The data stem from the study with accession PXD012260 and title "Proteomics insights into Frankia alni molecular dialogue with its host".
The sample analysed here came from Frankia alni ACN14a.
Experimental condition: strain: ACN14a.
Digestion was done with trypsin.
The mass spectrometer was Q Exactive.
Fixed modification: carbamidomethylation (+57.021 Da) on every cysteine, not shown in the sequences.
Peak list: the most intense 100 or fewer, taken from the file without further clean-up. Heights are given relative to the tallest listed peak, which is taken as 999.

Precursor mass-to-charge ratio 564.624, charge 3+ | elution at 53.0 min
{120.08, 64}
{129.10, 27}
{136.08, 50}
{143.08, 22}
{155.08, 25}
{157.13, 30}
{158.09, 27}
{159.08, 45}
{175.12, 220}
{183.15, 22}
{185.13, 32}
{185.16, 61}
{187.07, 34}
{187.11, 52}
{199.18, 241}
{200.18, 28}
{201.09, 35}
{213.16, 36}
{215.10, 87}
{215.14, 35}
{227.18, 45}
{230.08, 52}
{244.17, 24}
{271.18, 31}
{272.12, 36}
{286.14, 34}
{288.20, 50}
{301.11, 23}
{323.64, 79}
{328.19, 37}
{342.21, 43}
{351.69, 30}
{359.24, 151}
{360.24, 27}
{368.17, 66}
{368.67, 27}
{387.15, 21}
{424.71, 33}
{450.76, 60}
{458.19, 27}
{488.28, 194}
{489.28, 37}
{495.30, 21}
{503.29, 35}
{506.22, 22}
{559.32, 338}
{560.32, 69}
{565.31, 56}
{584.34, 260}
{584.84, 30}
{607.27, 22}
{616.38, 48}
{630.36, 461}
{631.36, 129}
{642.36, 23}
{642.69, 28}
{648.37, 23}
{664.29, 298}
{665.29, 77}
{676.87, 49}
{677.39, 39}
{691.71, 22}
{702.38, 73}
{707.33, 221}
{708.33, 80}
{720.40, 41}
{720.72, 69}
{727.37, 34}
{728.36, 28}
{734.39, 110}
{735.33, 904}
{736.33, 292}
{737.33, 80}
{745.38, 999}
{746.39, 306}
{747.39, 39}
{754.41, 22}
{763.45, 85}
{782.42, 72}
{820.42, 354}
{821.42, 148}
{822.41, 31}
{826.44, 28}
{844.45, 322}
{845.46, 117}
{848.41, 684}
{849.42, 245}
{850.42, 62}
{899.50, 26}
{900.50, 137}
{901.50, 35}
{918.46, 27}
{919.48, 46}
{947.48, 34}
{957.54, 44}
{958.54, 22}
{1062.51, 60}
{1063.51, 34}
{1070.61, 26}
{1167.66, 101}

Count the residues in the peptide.
16 residues long.

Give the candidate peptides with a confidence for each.
RMSMTGALVDAAEALR (firm, 99%)

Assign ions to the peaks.
internal AA at 143.08, internal AL-CO at 157.13, y1-NH3 at 158.09, internal TG at 159.08, y1 at 175.12, internal AL at 185.13, internal LV-CO at 185.16, internal DA at 187.07, internal VD-CO at 187.11, internal AE at 201.09, internal LV at 213.16, internal VD at 215.10, y2-NH3 at 271.18, internal AAE at 272.12, internal VDA at 286.14, y2 at 288.20, b6-H2O^2 at 323.64, internal LVD at 328.19, y3 at 359.24, y3 13C at 360.24, b7^2 at 368.17, b7^2 13C at 368.67, internal DAAE at 387.15, b8^2 at 424.71, y4 at 488.28, y4 13C at 489.28, b4 at 506.22, y5 at 559.32, y5 13C at 560.32, b5 at 607.27, y6 at 630.36, y6 13C at 631.36, b6 at 664.29, b6 13C at 665.29, a7 at 707.33, a7 13C at 708.33, y7-H2O at 727.37, b7 at 735.33, b7 13C at 736.33, b7 13C2 at 737.33, y7 at 745.38, y7 13C at 746.39, y7 13C2 at 747.39, a8 at 820.42, a8 13C at 821.42, y8-H2O at 826.44, y8 at 844.45, y8 13C at 845.46, b8 at 848.41, b8 13C at 849.42, b8 13C2 at 850.42, a9 at 919.48, b9 at 947.48, y9 at 957.54, y9 13C at 958.54, b10 at 1062.51, b10 13C at 1063.51
Probable second peptide in the scan: LLDGGAPGLHFITLNR, charge 3, m/z 565.32; its peaks: b2 at 227.18, y4 at 503.29, y5 at 616.38, y6 at 763.45, y7 at 900.50, y9 at 1070.61, y10 at 1167.66